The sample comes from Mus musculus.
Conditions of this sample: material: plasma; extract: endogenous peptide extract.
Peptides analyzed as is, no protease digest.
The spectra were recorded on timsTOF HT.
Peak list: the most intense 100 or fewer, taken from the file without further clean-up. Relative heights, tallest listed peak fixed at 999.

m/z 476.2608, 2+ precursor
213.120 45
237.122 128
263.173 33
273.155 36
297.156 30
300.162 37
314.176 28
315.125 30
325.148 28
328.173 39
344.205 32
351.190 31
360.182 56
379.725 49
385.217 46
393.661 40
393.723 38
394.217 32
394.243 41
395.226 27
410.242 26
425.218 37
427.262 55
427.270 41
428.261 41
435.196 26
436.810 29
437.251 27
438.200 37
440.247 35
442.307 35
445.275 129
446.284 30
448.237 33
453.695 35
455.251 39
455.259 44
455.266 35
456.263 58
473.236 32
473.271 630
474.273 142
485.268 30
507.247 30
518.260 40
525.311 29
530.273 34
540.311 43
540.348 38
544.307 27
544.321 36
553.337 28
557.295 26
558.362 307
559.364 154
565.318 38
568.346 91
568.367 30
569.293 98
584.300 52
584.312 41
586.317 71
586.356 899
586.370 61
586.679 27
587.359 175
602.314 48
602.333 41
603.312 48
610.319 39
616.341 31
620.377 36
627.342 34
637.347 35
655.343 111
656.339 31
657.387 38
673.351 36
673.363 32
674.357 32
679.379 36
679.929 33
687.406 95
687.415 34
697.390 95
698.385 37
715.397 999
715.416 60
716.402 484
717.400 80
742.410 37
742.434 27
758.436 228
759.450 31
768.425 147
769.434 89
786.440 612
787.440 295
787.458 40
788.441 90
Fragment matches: {"237.122": "y_2 +AF", "679.379": "y_6", "273.155": "b_3 +KGS", "360.182": "b_4 +S", "473.271": "b_5 +L", "586.356": "b_6 +I", "715.397": "b_7 +E", "786.440": "b_8 +A", "393.723": "b_8(2+)", "455.259": "b_5-18", "568.346": "b_6-18", "697.390": "b_7-18", "768.425": "b_8-18", "445.275": "a_5", "558.362": "a_6", "687.406": "a_7", "758.436": "a_8", "474.273": "b_5+i", "559.364": "a_6+i", "587.359": "b_6+i", "716.402": "b_7+i", "717.400": "b_7+2i", "769.434": "b_8-18+i", "787.440": "b_8+i", "788.441": "b_8+2i"}
Potential peptides:
1) KGSSLIEAF: 99%
Formula: C43H70N10O14
Monoisotopic mass: 950.5073 Da
Precursor error: -0.3 ppm
Organism: Mus musculus